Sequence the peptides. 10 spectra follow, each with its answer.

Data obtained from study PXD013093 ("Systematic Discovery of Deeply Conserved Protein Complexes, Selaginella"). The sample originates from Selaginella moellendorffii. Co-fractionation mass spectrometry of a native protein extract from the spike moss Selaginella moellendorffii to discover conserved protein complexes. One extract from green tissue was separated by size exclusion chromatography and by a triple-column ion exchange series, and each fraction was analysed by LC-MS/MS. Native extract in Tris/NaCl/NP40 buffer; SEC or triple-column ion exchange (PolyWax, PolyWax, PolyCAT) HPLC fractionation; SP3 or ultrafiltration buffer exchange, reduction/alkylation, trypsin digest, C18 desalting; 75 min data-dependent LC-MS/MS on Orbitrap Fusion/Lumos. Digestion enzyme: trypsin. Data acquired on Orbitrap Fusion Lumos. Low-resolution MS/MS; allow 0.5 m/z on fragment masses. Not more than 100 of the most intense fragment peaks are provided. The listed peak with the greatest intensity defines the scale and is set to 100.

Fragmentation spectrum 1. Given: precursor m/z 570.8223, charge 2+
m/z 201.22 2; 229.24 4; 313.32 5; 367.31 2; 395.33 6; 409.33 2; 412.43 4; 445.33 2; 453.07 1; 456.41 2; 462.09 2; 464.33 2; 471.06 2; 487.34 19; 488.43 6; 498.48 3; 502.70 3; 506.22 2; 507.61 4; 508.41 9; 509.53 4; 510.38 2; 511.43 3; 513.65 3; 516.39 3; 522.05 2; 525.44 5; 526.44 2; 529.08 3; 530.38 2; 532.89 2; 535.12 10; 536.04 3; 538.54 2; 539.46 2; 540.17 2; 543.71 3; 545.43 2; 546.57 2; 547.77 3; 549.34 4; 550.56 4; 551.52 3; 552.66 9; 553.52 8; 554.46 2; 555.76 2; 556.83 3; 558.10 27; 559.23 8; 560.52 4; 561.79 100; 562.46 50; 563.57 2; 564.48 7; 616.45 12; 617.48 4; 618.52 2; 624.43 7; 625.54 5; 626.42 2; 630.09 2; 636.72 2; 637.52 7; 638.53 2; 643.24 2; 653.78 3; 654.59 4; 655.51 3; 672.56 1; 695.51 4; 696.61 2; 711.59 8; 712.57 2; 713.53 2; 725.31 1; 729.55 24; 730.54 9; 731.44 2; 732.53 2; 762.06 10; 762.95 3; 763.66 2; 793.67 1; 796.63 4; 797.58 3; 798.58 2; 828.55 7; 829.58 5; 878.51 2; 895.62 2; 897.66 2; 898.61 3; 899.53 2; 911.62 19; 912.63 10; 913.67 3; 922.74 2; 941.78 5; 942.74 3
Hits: {"QALVLEPTNR": "almost certain, 98%"}
Formula: C49H85N15O16 | Monoisotopic mass: 1139.6299 Da | Bonds covered: 4 of 9 | Organism: Selaginella moellendorffii | Neutral mass: 1139.630 Da
Identified fragments: 313.32 -> b3 | 395.33 -> b4-NH3 | 412.43 -> b4 | 487.34 -> y4 | 488.43 -> y4 M+1 | 508.41 -> b5-NH3 | 509.53 -> b5-NH3 M+1 | 525.44 -> b5 | 561.79 -> precursor-H2O++ | 616.45 -> y5 | 617.48 -> y5 M+1 | 637.52 -> b6-NH3 | 638.53 -> b6-NH3 M+1 | 654.59 -> b6 | 729.55 -> y6 | 730.54 -> y6 M+1 | 828.55 -> y7 | 829.58 -> y7 M+1

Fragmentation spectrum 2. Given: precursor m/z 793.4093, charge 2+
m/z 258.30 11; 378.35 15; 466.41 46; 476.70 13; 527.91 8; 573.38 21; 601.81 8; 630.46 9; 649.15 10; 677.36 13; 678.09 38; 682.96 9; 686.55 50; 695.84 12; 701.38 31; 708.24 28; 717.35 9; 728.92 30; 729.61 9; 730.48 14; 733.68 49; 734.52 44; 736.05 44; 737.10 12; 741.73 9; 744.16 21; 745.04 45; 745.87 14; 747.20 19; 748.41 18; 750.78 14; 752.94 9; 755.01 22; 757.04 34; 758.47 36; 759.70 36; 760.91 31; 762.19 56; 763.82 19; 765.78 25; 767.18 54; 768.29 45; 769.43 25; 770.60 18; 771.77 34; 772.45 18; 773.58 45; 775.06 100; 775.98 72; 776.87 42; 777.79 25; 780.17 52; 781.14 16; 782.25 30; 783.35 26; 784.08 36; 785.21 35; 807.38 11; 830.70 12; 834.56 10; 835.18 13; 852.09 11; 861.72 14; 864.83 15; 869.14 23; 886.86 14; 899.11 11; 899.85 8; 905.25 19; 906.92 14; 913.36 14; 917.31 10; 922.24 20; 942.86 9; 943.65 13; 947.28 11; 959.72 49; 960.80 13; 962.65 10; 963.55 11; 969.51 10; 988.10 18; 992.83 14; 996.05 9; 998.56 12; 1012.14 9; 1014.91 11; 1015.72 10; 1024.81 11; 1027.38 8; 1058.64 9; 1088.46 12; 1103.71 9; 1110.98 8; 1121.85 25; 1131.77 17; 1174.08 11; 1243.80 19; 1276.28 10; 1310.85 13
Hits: {"TIQANVEEKPAEEK": "almost certain, 98%"}
Formula: C67H112N18O26 | Monoisotopic mass: 1584.7995 Da | Bonds covered: 7 of 13 | Organism: Selaginella moellendorffii | Neutral mass: 1584.804 Da
Identified fragments: 573.38 -> y5 | 686.55 -> y12++ | 701.38 -> y6 | 784.08 -> precursor-H2O++ | 959.72 -> y8 | 960.80 -> y8 M+1 | 1058.64 -> y9 | 1243.80 -> y11 | 1310.85 -> b12

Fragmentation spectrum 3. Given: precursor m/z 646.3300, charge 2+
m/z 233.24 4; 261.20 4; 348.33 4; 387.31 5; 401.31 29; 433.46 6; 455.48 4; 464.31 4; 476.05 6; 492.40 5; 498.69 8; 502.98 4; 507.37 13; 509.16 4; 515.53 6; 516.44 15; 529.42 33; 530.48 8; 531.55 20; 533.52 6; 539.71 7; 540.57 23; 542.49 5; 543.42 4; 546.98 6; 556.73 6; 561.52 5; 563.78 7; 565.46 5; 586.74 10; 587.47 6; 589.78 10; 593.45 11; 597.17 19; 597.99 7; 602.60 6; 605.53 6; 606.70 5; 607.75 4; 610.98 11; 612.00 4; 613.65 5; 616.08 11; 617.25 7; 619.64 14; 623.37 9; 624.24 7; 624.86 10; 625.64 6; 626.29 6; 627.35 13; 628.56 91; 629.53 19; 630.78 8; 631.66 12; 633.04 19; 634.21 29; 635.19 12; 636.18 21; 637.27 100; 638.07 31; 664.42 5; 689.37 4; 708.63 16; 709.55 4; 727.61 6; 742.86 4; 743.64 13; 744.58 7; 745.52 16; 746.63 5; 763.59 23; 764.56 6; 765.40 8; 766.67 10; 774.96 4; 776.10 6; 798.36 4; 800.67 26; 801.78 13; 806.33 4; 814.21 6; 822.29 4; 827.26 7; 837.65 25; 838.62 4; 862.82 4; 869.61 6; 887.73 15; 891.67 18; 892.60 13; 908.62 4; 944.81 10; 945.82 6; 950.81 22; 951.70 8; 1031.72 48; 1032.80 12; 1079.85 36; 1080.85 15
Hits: {"LFSGSGDVKPPST": "almost certain, 99%"}
Formula: C57H90N14O20 | Monoisotopic mass: 1290.6456 Da | Bonds covered: 8 of 12 | Neutral mass: 1290.645 Da
Identified fragments: 348.33 -> b3 | 387.31 -> b4-H2O | 401.31 -> y4 | 492.40 -> b5 | 516.44 -> y11++ | 529.42 -> y5 | 530.48 -> y5 M+1 | 531.55 -> b6-H2O | 628.56 -> y6 | 629.53 -> y6 M+1 | 637.27 -> precursor-H2O++ | 664.42 -> b7 | 743.64 -> y7 | 744.58 -> y7 M+1 | 745.52 -> b8-H2O | 746.63 -> b8-H2O M+1 | 763.59 -> b8 | 764.56 -> b8 M+1 | 800.67 -> y8 | 801.78 -> y8 M+1 | 869.61 -> y9-H2O | 887.73 -> y9 | 891.67 -> b9 | 892.60 -> b9 M+1 | 944.81 -> y10 | 945.82 -> y10 M+1 | 1031.72 -> y11 | 1032.80 -> y11 M+1

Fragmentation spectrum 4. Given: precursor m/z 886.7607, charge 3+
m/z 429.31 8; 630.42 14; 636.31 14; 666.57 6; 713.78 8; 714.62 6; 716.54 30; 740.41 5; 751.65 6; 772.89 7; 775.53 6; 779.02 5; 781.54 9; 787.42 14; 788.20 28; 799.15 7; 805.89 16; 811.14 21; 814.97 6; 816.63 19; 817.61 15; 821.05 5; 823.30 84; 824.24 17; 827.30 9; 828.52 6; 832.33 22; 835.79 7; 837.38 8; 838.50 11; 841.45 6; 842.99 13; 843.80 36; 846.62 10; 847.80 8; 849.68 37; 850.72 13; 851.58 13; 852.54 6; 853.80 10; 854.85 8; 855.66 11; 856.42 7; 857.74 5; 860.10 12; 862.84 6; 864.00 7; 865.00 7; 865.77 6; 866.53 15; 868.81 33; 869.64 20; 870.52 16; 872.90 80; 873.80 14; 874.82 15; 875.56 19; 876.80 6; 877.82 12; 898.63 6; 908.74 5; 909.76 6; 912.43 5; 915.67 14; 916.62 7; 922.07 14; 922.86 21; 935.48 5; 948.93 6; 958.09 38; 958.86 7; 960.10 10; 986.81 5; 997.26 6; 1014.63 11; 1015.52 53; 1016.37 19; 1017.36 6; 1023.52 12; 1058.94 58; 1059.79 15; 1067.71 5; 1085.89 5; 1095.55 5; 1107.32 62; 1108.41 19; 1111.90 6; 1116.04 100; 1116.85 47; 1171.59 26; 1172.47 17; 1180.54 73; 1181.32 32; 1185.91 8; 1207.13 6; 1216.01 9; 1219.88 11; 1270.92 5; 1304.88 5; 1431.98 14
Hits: {"(+42.01)-ADAENSDAVVAPALEKDEEETTALK": "highly likely, 90%"}
Formula: C111H180N28O47 | Monoisotopic mass: 2657.2556 Da | Bonds covered: 8 of 24 | Organism: Selaginella moellendorffii | Neutral mass: 2657.260 Da
Identified fragments: 429.31 -> b4 | 630.42 -> b6 | 787.42 -> y14++ or y22+++ | 823.30 -> y15++ | 872.90 -> y16++ | 922.07 -> y17++ | 1058.94 -> y20++ | 1116.04 -> y21++ | 1180.54 -> y22++ | 1216.01 -> y23++

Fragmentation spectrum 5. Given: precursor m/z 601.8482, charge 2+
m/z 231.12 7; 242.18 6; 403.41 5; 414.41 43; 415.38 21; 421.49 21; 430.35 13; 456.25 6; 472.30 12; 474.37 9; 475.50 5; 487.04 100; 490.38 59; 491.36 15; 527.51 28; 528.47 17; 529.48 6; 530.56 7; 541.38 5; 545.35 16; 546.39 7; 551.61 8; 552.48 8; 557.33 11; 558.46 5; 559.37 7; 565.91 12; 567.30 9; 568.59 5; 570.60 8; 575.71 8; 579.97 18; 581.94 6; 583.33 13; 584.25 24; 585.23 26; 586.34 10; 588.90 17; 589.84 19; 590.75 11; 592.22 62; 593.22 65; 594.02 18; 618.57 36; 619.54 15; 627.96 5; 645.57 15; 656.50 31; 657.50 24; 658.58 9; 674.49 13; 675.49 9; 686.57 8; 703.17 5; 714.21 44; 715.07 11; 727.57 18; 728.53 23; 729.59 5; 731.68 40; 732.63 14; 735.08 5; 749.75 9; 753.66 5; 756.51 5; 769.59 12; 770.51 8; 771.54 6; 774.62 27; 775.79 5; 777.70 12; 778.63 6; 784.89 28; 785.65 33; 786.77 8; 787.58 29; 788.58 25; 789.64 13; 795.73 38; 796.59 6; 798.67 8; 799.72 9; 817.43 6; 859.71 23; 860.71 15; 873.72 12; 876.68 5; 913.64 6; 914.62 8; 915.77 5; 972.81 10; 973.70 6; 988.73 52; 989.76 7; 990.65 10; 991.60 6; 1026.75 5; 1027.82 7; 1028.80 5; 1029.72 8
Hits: {"TEIQLKPFAR": "almost certain, 99%"}
Formula: C55H91N15O15 | Monoisotopic mass: 1201.6819 Da | Bonds covered: 6 of 9 | Neutral mass: 1201.682 Da
Identified fragments: 231.12 -> b2 | 472.30 -> b4 | 487.04 -> y8++ | 490.38 -> y4 | 491.36 -> y4 M+1 | 551.61 -> y9++ | 568.59 -> b5-NH3 | 593.22 -> precursor-H2O++ | 618.57 -> y5 | 619.54 -> y5 M+1 | 731.68 -> y6 | 732.63 -> y6 M+1 | 859.71 -> y7 | 860.71 -> y7 M+1 | 972.81 -> y8 | 973.70 -> y8 M+1

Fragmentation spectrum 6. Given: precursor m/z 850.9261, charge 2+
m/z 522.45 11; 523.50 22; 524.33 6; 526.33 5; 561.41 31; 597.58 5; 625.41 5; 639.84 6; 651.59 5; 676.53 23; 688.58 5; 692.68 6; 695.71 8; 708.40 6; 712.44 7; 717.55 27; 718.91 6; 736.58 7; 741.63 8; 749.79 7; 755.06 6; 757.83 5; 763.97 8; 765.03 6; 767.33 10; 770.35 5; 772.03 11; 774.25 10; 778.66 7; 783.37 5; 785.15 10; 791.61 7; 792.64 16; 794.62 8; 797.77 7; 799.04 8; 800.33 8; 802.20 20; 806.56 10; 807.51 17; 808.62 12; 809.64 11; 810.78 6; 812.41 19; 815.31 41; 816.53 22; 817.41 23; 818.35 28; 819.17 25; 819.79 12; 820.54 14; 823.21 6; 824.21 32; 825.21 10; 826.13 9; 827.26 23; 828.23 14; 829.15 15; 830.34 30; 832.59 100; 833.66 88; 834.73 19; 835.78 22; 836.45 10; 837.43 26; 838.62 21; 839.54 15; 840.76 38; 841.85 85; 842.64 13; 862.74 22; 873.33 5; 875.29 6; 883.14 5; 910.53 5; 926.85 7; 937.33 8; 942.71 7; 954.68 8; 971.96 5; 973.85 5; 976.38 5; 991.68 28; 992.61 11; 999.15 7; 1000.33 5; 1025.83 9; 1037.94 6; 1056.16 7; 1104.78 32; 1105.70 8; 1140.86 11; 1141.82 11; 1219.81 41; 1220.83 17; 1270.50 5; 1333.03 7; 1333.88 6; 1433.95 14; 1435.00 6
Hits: {"APVTIDLEADDSGNKR": "almost certain, 99%"}
Formula: C70H117N21O28 | Monoisotopic mass: 1699.8377 Da | Bonds covered: 9 of 15 | Neutral mass: 1699.838 Da
Identified fragments: 561.41 -> y5 | 597.58 -> b6 | 676.53 -> y6 | 692.68 -> b7-H2O | 717.55 -> y13++ | 767.33 -> y14++ | 791.61 -> y7 | 841.85 -> precursor-H2O++ | 862.74 -> y8 | 991.68 -> y9 | 992.61 -> y9 M+1 | 1025.83 -> b10 | 1104.78 -> y10 | 1105.70 -> y10 M+1 | 1140.86 -> b11 | 1219.81 -> y11 | 1220.83 -> y11 M+1 | 1433.95 -> y13 | 1435.00 -> y13 M+1

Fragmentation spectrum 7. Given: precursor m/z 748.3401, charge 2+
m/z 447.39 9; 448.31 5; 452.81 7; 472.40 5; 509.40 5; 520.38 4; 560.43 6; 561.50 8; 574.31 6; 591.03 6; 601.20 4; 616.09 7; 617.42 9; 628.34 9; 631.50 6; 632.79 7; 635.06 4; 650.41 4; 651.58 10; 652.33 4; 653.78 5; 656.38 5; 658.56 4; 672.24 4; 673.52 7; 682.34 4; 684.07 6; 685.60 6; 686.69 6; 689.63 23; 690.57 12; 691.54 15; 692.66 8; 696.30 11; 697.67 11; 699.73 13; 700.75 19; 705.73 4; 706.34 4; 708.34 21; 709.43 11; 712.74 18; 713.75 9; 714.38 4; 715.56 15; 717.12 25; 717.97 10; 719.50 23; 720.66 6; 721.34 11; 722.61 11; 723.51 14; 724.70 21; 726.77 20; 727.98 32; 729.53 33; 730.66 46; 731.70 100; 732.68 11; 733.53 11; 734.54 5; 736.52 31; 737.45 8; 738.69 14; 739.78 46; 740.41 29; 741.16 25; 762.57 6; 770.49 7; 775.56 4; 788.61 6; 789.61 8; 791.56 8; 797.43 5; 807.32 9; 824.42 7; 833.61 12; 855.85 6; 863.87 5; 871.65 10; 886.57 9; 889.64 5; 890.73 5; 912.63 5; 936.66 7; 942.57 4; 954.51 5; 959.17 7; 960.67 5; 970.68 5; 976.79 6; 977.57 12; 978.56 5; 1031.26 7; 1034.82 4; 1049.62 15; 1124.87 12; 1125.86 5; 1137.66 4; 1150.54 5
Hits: {"NEEM(+15.99)STVELSGGAR": "almost certain, 99%"}
Formula: C58H98N18O26S | Monoisotopic mass: 1494.6620 Da | Bonds covered: 6 of 13 | Neutral mass: 1494.666 Da
Identified fragments: 447.39 -> y5 | 520.38 -> b4 | 560.43 -> y6 | 689.63 -> y7 | 690.57 -> y7 M+1 | 691.54 -> y13++ or b6-NH3 | 708.34 -> b6 | 709.43 -> b6 M+1 | 739.78 -> precursor-H2O++ | 788.61 -> y8 | 807.32 -> b7 | 889.64 -> y9 | 976.79 -> y10 | 1049.62 -> b9

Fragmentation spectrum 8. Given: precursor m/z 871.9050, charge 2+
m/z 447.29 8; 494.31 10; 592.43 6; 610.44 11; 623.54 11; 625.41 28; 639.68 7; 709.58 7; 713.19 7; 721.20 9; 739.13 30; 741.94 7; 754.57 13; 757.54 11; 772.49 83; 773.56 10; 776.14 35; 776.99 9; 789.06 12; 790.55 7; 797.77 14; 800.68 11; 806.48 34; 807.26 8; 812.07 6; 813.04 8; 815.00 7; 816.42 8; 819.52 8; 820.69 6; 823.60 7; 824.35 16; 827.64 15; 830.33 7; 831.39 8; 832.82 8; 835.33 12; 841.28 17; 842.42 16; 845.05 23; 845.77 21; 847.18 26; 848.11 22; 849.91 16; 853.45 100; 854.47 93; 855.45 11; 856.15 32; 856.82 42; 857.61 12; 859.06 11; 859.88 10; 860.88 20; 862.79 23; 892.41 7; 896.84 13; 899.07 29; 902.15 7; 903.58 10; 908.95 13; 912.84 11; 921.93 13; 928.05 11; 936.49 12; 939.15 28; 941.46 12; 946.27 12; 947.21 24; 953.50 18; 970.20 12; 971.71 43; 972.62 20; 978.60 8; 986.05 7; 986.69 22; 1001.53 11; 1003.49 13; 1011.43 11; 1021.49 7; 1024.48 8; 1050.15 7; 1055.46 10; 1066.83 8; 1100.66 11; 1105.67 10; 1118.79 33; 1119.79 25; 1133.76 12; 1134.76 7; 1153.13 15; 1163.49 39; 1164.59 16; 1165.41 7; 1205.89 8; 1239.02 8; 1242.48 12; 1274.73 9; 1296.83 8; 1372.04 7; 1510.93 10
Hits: {"TFPTYFDVFSSM(+15.99)ATL": "almost certain, 99%"}
Formula: C82H115N15O25S | Monoisotopic mass: 1741.7909 Da | Bonds covered: 7 of 14 | Neutral mass: 1741.795 Da
Identified fragments: 447.29 -> b4 | 592.43 -> b5-H2O | 610.44 -> b5 | 625.41 -> y6 | 754.57 -> y7-H2O | 757.54 -> b6 | 772.49 -> y7 | 773.56 -> y7 M+1 | 971.71 -> b8 | 972.62 -> b8 M+1 | 986.69 -> y9 | 1100.66 -> b9-H2O | 1118.79 -> b9 | 1119.79 -> b9 M+1 | 1133.76 -> y10 | 1134.76 -> y10 M+1 | 1205.89 -> b10 | 1274.73 -> b11-H2O | 1296.83 -> y11 | 1510.93 -> b13

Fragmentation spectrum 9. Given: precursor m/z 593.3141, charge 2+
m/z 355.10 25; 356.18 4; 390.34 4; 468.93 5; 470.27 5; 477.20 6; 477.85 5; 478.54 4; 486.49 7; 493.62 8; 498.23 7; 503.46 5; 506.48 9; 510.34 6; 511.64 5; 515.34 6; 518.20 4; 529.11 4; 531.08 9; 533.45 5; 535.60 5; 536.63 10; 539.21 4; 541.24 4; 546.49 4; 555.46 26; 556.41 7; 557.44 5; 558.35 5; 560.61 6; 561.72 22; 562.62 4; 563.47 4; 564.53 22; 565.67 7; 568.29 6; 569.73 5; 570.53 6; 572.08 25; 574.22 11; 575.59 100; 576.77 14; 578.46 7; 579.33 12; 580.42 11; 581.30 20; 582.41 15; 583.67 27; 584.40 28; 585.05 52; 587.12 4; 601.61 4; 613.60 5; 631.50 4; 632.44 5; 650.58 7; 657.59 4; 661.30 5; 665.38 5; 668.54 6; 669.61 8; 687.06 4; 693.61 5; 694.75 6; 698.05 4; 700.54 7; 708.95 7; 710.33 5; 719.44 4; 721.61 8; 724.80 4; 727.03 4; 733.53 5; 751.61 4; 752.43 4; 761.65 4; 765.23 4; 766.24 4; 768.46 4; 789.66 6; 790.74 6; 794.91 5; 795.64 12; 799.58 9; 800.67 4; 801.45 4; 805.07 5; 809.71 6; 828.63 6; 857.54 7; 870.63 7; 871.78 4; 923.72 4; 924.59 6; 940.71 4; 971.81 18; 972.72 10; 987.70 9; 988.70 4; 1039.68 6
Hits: {"LTTAMLGTSYK": "almost certain, 99%"}
Formula: C52H88N12O17S | Monoisotopic mass: 1184.6111 Da | Bonds covered: 7 of 10 | Neutral mass: 1184.614 Da
Identified fragments: 555.46 -> y5 | 556.41 -> y5 M+1 | 584.40 -> precursor-H2O++ | 631.50 -> b6 | 668.54 -> y6 | 789.66 -> b8 | 799.58 -> y7 | 800.67 -> y7 M+1 | 870.63 -> y8 | 871.78 -> y8 M+1 | 971.81 -> y9 | 972.72 -> y9 M+1 | 1039.68 -> b10

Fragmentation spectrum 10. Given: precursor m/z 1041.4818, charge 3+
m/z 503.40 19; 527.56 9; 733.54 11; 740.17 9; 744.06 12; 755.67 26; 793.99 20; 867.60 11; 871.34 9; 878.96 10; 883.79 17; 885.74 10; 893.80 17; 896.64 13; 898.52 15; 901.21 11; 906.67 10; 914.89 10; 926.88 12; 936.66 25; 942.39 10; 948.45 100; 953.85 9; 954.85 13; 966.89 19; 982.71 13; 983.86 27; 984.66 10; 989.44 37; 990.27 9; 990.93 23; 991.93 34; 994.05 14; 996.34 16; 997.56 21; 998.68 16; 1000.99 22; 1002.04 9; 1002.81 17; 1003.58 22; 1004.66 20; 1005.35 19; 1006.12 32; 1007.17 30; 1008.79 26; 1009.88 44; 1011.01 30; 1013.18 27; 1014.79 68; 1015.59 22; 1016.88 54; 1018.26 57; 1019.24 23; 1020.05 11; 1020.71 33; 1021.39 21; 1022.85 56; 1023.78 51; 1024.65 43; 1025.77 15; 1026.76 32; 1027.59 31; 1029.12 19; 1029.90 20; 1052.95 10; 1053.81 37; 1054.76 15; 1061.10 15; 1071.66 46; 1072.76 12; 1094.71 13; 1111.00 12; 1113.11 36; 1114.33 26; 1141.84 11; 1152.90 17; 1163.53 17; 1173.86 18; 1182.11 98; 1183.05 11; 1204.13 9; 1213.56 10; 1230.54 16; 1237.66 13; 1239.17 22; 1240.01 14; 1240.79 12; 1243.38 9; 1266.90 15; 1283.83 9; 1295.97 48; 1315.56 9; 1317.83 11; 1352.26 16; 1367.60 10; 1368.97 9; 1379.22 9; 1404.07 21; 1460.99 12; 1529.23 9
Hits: {"ASSASEDIHENVEEEQTNVAVQHEVSQR": "almost certain, 99%"}
Formula: C126H200N40O53 | Monoisotopic mass: 3121.4184 Da | Bonds covered: 13 of 27 | Organism: Selaginella moellendorffii | Neutral mass: 3121.424 Da
Identified fragments: 755.67 -> y6 | 883.79 -> y7 | 898.52 -> b9 | 942.39 -> y16++ | 982.71 -> y8 | 991.93 -> y17++ | 1018.26 -> y27+++ | 1026.76 -> b19-H2O++ | 1053.81 -> y9 | 1054.76 -> y9 M+1 | 1113.11 -> y19++ | 1152.90 -> y10 | 1266.90 -> y11 | 1295.97 -> y22++ | 1317.83 -> b24++ | 1404.07 -> y24++